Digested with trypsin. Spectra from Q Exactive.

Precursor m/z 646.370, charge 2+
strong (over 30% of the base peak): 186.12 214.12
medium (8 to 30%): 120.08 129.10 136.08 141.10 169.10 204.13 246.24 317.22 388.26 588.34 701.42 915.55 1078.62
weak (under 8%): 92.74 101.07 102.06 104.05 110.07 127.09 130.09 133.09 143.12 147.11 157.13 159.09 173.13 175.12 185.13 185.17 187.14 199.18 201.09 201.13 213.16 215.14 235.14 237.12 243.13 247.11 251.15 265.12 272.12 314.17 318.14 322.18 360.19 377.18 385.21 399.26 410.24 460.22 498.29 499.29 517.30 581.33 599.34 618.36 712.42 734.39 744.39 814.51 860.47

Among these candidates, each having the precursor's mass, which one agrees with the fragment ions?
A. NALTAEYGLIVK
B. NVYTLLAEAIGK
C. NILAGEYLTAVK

Select B (NVYTLLAEAIGK).

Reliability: 0.90
Peak identities:
immonium E	102.06
y1-H2O	129.10
y1-NH3	130.09
immonium Y	136.08
y1	147.11
int(LA-CO)	157.13
int(LA)	185.13
a2	186.12
int(TL-CO)	187.14
int(AE)	201.09
y2	204.13
b2	214.12
int(TL)	215.14
int(YT-CO)	237.12
int(YT-H2O)	247.11
int(YT)	265.12
int(AEA)	272.12
int(LAE)	314.17
y3	317.22
b3	377.18
int(LAEA)	385.21
y4	388.26
int(TLLA)	399.26
b4-H2O	460.22
y5-H2O	499.29
y5	517.30
y6	588.34
y7	701.42
y8	814.51
y9	915.55
y10	1078.62